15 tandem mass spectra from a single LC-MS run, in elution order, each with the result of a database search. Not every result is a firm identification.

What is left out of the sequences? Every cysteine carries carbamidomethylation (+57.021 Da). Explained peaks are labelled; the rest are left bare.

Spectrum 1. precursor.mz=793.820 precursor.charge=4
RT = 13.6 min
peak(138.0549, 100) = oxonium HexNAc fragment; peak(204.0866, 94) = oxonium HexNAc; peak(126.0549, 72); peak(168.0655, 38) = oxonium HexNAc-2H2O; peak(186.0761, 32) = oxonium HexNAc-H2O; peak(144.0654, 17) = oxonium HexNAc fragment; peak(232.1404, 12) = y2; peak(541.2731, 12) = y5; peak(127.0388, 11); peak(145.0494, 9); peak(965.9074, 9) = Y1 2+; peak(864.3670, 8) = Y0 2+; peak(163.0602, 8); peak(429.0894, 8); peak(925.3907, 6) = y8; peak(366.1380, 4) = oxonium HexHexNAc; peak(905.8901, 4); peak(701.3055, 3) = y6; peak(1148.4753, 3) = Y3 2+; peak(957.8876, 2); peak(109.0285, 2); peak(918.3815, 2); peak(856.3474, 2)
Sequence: KPCNTSDSHCPPDGR plus an N-glycan near 1445 Da; its composition is open
Confidence: good
Measured neutral mass: 3171.251 Da

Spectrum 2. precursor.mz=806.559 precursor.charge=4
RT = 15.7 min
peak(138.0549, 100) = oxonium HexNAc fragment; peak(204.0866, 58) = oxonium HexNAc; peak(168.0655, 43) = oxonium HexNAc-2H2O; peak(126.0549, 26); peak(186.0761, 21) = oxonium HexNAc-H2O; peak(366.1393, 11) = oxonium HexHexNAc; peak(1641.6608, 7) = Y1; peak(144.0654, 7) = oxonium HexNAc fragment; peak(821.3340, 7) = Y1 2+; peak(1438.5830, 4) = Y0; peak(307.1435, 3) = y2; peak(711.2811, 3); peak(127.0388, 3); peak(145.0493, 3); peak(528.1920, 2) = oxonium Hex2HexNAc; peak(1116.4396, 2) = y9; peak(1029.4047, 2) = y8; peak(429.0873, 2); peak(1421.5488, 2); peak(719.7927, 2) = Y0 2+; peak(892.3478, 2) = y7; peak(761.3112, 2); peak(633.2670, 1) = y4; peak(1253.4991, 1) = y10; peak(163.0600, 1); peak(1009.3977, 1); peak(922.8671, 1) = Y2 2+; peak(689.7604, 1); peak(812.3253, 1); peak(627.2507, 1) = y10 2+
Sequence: AN(HexNAc4Hex6)HSHSGDYYCK
Confidence: good
Calculated monoisotopic mass: 3222.2076 Da | Cleavages seen: 6 of 11 | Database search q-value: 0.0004 | Measured neutral mass: 3222.207 Da

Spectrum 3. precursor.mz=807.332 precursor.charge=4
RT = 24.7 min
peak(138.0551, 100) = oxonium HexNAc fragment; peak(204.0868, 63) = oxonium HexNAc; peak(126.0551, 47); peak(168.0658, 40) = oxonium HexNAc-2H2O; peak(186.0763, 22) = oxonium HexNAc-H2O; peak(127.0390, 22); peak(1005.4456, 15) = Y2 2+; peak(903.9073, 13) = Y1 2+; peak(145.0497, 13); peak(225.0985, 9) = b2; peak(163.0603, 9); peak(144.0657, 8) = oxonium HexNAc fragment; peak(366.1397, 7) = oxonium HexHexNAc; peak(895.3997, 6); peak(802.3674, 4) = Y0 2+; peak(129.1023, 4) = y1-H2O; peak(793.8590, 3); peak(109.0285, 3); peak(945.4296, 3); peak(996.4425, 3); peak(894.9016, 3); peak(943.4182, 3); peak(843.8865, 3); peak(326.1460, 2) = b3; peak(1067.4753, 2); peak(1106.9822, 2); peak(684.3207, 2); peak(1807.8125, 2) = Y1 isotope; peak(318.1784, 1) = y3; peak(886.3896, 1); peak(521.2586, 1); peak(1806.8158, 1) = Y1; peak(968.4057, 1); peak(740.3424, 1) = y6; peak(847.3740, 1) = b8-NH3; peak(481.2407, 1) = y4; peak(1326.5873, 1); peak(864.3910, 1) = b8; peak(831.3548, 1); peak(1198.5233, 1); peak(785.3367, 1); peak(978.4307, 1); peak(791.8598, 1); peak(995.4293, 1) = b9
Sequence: SHTN(HexNAc4Hex5)TSHVMQYGNK
Confidence: good
Calculated monoisotopic mass: 3225.3025 Da | Cleavages seen: 6 of 13 | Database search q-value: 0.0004 | From protein: Legumain (Lgmn, O89017) | Protein positions: 262-275 | Measured neutral mass: 3225.299 Da

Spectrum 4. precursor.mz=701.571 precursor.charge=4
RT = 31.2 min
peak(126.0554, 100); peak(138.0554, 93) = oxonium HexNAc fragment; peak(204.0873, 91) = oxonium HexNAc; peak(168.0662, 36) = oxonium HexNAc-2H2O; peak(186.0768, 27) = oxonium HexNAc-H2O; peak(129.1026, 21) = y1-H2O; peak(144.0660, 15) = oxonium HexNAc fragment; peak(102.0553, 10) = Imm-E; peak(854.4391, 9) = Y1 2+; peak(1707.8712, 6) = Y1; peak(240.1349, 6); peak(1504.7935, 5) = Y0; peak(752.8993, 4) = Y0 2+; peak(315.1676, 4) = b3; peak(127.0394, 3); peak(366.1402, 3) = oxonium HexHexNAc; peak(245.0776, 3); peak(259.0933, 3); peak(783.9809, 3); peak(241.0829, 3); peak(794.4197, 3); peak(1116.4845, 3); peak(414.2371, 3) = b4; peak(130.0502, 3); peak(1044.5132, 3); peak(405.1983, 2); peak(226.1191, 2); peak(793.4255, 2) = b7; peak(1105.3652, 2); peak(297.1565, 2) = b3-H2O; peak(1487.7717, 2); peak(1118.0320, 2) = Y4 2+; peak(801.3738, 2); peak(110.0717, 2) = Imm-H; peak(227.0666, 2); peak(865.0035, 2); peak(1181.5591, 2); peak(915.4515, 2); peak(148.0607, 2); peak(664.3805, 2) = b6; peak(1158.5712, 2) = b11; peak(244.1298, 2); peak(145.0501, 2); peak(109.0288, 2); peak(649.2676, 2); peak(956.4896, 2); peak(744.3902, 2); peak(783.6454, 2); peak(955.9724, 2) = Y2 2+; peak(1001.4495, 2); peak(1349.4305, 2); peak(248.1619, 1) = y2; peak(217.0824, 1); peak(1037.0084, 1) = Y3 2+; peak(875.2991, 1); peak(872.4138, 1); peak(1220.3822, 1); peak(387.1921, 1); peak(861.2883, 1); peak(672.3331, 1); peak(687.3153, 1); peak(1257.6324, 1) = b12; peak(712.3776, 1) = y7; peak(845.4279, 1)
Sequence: VSQVLHEGGHN(HexNAc4Hex3)VTK
Confidence: good
Calculated monoisotopic mass: 2802.2554 Da | Cleavages seen: 6 of 13 | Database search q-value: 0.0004 | Measured neutral mass: 2802.255 Da

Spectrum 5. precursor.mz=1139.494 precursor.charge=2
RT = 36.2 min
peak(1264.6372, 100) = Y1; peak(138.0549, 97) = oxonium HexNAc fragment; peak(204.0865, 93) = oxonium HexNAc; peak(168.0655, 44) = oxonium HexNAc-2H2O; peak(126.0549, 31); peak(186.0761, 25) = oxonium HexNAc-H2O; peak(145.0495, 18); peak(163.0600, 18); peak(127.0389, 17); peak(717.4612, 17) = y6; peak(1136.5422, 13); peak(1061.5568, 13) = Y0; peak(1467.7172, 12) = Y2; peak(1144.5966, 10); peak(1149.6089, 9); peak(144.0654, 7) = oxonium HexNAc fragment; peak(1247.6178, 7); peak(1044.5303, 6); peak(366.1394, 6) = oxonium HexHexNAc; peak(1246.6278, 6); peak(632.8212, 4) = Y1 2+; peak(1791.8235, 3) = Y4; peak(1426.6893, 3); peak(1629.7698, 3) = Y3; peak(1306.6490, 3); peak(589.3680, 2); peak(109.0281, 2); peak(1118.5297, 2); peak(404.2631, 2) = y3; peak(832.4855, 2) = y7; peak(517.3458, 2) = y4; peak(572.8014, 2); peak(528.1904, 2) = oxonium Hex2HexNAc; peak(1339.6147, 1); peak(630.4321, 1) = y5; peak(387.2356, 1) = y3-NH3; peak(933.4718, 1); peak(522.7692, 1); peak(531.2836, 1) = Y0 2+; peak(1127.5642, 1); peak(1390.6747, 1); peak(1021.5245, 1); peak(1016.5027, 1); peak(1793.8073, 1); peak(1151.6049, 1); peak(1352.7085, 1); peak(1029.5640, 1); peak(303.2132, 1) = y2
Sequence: DN(HexNAc2Hex5)DSLITRK
Confidence: good
Calculated monoisotopic mass: 2276.9742 Da | Cleavages seen: 6 of 8 | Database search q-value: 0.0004 | From protein: Cholinesterase (Bche, Q03311) | Protein positions: 369-377 | Measured neutral mass: 2276.973 Da

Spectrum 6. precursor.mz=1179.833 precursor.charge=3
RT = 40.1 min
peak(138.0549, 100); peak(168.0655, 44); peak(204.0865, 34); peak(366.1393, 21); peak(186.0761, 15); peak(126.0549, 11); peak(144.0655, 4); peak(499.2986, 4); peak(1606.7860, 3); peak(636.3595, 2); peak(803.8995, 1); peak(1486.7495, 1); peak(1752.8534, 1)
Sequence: no confident match
Measured neutral mass: 3536.477 Da

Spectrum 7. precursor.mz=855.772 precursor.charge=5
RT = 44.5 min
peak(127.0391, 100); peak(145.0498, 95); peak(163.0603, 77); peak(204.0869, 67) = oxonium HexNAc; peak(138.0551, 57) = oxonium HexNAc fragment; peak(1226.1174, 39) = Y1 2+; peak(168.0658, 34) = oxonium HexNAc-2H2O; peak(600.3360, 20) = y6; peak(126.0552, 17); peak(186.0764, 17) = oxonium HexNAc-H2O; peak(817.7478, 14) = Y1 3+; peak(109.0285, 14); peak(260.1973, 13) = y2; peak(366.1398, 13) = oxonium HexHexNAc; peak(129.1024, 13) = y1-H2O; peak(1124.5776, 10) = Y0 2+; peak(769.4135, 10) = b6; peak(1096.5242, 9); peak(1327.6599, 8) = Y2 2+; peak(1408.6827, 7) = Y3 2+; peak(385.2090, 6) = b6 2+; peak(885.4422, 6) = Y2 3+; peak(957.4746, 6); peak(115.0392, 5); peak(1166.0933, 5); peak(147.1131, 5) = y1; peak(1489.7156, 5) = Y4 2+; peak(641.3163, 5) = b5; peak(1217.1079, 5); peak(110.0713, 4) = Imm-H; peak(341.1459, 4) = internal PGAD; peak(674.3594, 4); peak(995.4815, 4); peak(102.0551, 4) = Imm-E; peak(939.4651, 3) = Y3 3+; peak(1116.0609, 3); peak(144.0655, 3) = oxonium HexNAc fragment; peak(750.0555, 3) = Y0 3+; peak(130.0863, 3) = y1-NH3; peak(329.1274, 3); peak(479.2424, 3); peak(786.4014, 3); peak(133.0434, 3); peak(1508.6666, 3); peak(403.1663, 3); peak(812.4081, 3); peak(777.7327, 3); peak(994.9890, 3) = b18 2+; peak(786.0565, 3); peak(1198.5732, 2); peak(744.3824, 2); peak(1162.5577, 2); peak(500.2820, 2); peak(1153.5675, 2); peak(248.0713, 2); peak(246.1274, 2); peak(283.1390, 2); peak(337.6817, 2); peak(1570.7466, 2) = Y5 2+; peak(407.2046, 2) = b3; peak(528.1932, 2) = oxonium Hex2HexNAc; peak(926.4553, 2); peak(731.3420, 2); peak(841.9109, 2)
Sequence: SRYPHKPEIN(HexNAc2Hex10)STTHPGADLK
Confidence: good
Calculated monoisotopic mass: 4273.8266 Da | Cleavages seen: 6 of 19 | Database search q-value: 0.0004 | From protein: Prothrombin (F2, P19221) | Protein positions: 135-154 | Measured neutral mass: 4273.824 Da

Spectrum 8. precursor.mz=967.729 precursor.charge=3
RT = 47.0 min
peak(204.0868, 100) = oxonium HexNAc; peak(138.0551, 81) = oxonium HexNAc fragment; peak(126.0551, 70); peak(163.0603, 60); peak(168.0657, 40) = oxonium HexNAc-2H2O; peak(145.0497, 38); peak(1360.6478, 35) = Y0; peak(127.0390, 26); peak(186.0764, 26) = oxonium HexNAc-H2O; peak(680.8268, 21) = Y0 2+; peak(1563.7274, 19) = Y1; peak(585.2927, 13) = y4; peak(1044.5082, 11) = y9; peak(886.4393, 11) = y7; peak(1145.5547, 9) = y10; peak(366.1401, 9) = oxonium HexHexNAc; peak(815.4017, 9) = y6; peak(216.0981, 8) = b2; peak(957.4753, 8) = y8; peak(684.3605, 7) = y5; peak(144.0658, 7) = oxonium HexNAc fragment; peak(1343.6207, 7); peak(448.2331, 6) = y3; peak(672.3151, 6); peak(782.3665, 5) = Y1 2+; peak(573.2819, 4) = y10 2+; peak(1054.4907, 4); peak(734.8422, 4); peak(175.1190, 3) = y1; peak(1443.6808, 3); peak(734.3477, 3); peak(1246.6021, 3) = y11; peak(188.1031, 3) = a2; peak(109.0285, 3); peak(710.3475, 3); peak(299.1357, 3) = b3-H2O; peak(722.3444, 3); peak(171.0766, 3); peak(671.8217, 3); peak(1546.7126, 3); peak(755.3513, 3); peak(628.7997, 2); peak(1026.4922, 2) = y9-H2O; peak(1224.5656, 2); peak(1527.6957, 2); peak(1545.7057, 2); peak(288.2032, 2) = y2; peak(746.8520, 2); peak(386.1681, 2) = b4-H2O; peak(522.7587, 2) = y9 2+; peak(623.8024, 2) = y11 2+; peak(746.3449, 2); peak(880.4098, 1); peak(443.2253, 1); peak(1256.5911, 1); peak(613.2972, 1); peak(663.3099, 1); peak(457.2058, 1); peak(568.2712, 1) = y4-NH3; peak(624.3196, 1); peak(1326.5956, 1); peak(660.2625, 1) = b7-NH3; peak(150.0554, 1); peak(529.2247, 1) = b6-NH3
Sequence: N(HexNAc2Hex7)TTSAAMVHCLR
Confidence: good
Calculated monoisotopic mass: 2900.1673 Da | Cleavages seen: 11 of 11 | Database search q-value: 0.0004 | From protein: Carboxylesterase 1E (Ces1e, Q64176) | Protein positions: 276-287 | Measured neutral mass: 2900.165 Da

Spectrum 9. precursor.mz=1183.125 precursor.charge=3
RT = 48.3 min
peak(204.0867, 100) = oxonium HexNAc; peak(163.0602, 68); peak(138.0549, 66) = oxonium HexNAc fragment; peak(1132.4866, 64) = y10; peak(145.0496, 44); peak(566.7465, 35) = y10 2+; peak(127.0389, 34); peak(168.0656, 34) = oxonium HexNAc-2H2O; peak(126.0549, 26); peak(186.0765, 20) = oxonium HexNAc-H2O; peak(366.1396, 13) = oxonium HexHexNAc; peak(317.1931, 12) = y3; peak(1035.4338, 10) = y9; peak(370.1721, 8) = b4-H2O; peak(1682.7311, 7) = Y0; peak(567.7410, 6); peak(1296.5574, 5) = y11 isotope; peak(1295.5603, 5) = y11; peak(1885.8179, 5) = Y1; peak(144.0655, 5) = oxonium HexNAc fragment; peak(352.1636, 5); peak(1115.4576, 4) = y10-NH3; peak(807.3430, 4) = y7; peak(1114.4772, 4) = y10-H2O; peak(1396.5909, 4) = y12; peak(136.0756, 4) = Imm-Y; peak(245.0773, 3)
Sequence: N(HexNAc2Hex9)ATTYPPMCSQDAAR
Confidence: good
Calculated monoisotopic mass: 3546.3530 Da | Cleavages seen: 6 of 14 | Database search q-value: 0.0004 | From protein: Carboxylesterase 1F (Ces1f, Q91WU0) | Protein positions: 79-93 | Measured neutral mass: 3546.353 Da

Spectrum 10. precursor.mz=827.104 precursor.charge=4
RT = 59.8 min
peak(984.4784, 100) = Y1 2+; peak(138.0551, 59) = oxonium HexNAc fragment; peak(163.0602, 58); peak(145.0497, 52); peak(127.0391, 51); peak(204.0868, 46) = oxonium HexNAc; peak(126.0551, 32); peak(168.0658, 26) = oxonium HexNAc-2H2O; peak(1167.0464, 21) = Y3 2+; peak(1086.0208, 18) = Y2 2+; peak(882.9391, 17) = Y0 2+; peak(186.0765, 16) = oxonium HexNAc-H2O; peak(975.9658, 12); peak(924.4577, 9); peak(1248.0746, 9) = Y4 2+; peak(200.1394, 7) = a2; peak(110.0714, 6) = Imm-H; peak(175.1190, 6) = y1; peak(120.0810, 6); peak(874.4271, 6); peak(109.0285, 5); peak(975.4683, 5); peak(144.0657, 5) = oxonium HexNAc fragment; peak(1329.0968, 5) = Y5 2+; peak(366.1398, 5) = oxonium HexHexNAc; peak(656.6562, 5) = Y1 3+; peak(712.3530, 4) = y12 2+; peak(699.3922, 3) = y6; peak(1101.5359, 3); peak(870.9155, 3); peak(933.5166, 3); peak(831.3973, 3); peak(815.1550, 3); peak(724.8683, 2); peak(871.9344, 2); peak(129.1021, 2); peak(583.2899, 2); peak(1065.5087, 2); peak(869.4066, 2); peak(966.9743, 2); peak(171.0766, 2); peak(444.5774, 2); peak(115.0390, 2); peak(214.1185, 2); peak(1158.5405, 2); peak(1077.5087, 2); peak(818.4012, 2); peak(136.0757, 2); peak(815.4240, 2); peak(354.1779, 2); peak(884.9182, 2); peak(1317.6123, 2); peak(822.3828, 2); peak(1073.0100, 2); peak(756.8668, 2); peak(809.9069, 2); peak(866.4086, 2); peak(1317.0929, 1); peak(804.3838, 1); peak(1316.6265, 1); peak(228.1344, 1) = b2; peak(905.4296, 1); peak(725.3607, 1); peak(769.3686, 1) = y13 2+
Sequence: NIN(HexNAc2Hex7)SSCRPHPGAWLR
Confidence: good
Calculated monoisotopic mass: 3304.3923 Da | Cleavages seen: 4 of 14 | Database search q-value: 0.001 | From protein: GDH/6PGL endoplasmic bifunctional protein (H6pd, Q8CFX1) | Protein positions: 152-166 | Measured neutral mass: 3304.387 Da

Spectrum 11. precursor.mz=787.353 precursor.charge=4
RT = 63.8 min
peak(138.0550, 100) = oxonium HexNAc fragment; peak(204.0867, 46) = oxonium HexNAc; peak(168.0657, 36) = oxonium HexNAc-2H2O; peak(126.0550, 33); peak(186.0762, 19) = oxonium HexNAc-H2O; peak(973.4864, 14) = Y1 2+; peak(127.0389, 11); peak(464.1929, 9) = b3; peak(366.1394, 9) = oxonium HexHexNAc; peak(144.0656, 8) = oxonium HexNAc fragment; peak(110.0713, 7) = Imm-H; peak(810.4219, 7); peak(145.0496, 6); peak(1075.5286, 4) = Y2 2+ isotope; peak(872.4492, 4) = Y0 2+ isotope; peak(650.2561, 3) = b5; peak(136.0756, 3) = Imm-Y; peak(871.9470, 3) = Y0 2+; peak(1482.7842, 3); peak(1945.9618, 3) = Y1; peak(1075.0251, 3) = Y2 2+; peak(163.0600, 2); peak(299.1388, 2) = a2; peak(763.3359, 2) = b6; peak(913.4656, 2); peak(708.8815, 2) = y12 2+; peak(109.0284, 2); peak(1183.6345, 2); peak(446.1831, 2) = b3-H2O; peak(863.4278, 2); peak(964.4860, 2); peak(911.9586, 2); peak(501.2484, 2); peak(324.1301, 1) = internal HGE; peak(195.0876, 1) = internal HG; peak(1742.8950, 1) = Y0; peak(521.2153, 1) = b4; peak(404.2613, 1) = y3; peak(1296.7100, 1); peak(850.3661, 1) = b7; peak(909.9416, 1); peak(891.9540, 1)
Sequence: YYHGELSYLNVTRK with an N-glycan of about 1404 Da, composition not settled
Confidence: good
Measured neutral mass: 3145.383 Da

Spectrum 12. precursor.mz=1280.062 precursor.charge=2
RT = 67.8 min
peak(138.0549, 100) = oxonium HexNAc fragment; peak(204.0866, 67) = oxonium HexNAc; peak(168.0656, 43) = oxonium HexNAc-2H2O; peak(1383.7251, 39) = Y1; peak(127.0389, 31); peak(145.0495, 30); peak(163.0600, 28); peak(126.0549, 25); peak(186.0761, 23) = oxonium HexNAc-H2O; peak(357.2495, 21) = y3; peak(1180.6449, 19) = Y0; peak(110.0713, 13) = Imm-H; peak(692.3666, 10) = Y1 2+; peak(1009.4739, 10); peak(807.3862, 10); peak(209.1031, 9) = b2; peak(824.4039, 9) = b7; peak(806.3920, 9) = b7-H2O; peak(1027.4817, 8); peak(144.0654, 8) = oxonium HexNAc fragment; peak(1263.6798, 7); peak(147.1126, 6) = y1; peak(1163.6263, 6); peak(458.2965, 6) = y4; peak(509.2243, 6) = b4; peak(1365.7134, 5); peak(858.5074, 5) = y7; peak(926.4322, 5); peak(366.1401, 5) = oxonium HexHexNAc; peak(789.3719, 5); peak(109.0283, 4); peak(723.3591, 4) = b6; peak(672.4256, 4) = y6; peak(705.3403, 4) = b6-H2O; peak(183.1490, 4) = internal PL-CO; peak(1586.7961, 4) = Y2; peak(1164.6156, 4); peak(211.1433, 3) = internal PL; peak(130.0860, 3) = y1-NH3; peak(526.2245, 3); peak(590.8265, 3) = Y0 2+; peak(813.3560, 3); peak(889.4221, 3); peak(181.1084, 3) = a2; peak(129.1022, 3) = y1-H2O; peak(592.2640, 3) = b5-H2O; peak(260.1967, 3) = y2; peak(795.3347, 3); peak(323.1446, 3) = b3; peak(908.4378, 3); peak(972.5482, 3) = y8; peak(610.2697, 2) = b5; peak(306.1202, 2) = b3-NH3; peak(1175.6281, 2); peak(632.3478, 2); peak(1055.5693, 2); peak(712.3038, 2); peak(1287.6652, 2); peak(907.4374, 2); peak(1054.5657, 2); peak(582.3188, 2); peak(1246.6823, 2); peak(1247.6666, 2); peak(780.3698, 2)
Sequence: HAN(HexNAc2Hex6)WTLTPLK
Confidence: good
Calculated monoisotopic mass: 2558.1157 Da | Cleavages seen: 8 of 9 | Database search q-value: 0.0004 | From protein: Serum paraoxonase/arylesterase 1 (Pon1, P52430) | Protein positions: 251-260 | Measured neutral mass: 2558.109 Da

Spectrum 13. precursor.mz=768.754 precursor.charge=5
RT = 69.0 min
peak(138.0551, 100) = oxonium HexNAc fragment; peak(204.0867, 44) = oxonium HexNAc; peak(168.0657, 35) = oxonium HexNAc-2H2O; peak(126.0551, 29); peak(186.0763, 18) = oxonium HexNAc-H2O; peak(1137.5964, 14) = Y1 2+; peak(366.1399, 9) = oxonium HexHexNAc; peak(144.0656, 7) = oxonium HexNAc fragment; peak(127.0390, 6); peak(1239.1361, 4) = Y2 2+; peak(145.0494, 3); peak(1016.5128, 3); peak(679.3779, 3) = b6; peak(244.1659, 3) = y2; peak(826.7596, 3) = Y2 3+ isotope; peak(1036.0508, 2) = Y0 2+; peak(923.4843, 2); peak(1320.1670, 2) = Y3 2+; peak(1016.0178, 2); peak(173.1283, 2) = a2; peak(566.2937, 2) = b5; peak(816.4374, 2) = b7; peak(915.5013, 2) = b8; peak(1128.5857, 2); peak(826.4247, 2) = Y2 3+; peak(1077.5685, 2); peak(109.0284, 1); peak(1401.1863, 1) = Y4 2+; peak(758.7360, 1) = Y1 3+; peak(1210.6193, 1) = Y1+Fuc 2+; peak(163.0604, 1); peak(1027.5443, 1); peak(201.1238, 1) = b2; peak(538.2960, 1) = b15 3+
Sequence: SLLDHLHVGVGRDN(HexNAc4Hex5Fuc1)VSQPK
Confidence: good
Calculated monoisotopic mass: 3838.7366 Da | Cleavages seen: 7 of 18 | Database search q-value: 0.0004 | From protein: Metal cation symporter ZIP14 (Slc39a14, Q75N73) | Protein positions: 62-80 | Measured neutral mass: 3838.734 Da

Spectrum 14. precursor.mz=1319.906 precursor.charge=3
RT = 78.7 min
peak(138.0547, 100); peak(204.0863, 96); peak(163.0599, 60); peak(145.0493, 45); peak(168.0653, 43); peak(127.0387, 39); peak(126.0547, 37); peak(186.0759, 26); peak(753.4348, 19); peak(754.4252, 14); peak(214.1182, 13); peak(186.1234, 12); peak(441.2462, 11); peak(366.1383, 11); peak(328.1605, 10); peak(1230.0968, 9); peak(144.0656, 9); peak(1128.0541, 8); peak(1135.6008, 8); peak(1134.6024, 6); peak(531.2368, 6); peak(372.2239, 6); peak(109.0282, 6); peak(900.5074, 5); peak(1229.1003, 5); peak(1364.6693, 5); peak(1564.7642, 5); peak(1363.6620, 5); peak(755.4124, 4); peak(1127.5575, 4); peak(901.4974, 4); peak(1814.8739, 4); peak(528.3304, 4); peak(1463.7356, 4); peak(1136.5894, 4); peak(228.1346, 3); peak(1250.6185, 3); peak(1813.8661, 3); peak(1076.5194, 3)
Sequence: no confident match
Measured neutral mass: 3956.696 Da

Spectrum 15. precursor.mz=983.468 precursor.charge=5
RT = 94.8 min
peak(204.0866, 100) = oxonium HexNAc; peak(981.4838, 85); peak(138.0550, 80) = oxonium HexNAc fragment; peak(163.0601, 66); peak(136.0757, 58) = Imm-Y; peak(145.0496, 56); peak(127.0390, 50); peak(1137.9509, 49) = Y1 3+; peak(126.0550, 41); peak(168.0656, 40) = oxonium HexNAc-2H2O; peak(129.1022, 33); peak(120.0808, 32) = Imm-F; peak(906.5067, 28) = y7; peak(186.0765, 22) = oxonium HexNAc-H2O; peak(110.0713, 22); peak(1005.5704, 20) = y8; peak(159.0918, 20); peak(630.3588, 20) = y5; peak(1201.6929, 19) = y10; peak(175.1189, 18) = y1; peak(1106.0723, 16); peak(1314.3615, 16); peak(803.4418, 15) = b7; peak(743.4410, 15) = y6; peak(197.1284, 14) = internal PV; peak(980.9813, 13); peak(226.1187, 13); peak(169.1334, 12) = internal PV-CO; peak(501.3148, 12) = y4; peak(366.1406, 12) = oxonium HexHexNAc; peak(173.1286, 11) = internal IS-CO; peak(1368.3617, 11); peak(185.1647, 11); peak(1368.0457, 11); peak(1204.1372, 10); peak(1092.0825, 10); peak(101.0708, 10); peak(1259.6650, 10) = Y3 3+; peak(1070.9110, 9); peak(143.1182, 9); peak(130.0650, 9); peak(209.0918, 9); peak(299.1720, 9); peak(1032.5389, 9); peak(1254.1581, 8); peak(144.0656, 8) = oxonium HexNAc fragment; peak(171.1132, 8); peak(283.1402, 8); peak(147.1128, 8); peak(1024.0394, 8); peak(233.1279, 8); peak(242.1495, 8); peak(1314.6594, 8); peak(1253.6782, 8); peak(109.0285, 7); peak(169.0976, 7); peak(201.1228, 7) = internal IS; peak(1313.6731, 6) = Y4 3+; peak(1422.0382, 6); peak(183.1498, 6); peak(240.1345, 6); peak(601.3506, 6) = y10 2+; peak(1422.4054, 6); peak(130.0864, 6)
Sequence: FRVVSVDISFRPLN(HexNAc2Hex8)ETFPVVYIETPKR with an M+2 precursor
Confidence: good
Calculated monoisotopic mass: 4910.3258 Da | Cleavages seen: 8 of 26 | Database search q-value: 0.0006 | From protein: Pregnancy zone protein (Pzp, Q61838) | Protein positions: 144-170 | Measured neutral mass: 4912.304 Da (M+2 peak)

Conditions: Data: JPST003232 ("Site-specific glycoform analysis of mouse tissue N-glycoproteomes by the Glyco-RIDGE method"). The sample was sourced from Mus musculus. The study maps site-specific N-glycoforms across six mouse tissues (kidney, liver, pancreas, spleen, stomach, testis) to compare glycan heterogeneity between tissues. It uses an MS1-based glycopeptide detection method (Glyco-RIDGE). Glycopeptides were desialylated and some were fractionated on reversed-phase (ODS) before LC-MS. Tissue proteins digested, glycopeptides enriched and desialylated (sialidase), optionally fractionated on ODS; analysed on monolithic column nanoLC with LTQ Orbitrap Velos, data-dependent HCD. Sample conditions: material: liver. Digestion: trypsin. Source instrument: LTQ Orbitrap Velos.